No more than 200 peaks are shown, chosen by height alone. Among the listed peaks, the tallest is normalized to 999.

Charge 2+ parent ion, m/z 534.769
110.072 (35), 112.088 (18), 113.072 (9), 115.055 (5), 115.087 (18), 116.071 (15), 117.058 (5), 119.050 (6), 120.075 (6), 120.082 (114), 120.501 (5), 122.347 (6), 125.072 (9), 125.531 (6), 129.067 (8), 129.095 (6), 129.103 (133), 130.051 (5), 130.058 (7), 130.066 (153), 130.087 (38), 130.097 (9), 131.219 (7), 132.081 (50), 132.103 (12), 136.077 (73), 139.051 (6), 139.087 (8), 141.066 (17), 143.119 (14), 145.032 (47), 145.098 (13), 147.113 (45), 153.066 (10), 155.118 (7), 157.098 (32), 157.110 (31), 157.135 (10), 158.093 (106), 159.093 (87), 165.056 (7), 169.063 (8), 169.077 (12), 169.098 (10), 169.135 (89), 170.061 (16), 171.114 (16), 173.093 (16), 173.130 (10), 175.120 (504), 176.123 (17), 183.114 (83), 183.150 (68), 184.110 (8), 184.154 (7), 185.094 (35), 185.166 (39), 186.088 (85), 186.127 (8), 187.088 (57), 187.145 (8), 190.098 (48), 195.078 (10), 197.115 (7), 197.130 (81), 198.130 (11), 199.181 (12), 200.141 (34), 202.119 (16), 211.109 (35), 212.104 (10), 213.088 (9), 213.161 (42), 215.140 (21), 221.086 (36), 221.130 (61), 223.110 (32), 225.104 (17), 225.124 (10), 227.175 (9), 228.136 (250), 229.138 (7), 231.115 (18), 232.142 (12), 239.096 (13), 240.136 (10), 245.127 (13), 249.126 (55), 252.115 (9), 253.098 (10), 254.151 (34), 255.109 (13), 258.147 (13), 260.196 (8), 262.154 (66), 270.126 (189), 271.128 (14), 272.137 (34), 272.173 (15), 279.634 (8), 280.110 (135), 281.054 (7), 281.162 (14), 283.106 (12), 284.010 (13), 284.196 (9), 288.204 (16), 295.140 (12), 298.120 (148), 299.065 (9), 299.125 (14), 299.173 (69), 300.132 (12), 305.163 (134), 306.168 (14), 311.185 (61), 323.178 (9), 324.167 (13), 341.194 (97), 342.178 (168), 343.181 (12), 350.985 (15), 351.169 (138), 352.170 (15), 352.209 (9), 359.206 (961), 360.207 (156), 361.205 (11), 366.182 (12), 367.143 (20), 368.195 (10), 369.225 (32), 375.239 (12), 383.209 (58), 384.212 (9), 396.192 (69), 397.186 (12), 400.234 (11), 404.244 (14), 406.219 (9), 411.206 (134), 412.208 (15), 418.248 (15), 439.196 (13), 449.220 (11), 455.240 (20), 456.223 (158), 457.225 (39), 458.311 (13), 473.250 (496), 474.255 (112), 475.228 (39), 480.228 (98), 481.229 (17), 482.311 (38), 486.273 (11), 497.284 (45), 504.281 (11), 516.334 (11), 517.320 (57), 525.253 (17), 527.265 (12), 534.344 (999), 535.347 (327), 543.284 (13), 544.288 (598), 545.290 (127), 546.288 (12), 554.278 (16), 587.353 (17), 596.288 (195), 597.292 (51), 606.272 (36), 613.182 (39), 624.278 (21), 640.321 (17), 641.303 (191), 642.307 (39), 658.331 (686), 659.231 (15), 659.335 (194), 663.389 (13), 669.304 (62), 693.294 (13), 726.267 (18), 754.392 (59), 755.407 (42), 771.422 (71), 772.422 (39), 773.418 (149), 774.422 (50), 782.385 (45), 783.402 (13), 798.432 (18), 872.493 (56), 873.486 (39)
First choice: (pyro)-QWLNANPSR (99%)
Backbone bonds with an ion: 7 of 8
Organism: Homo sapiens
Order not fixed by the main ion series: Q1-W2
Assignments: 359.206: y3 | 658.331: y6 | 544.288: y5 | 175.120: y1 | 473.250: y4 | 228.136: internal LN | 596.288: b5 | 659.335: y6+i | 641.303: y6-NH3 | 270.126: a2 | 342.178: y3-NH3 | 456.223: y4-NH3 | 360.207: y3+i | 298.120: b2 | 280.110: b2-H2O | 411.206: b3 | 545.290: y5+i | 474.255: y4+i | 158.093: y1-NH3 | 341.194: y3-H2O | 159.093: W immonium | 186.088: internal NA | 771.422: y7 | 299.173: internal LNA | 262.154: y2 | 754.392: y7-NH3 | 383.209: a3 | 597.292: b5+i | 772.422: y7+i | 642.307: y6-NH3+i | 457.225: y4-NH3+i | 185.094: internal PS | 200.141: internal LN-CO | 157.098: internal PS-CO | 157.110: y1-H2O | 455.240: y4-H2O | 112.088: R-NH3 immonium | 525.253: b4 | 176.123: y1+i | 640.321: y6-H2O | 412.208: b3+i | 271.128: a2+i | 299.125: b2+i | 245.127: y2-NH3 | 343.181: y3-NH3+i | 300.132: internal NAN | 397.186: internal NANP | 527.265: y5-NH3 | 212.104: internal NP | 384.212: a3+i | 184.110: internal NP-CO | 229.138: internal LN+i

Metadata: The biological material was derived from Homo sapiens. The protease used was trypsin. Tandem mass spectra were obtained by HCD.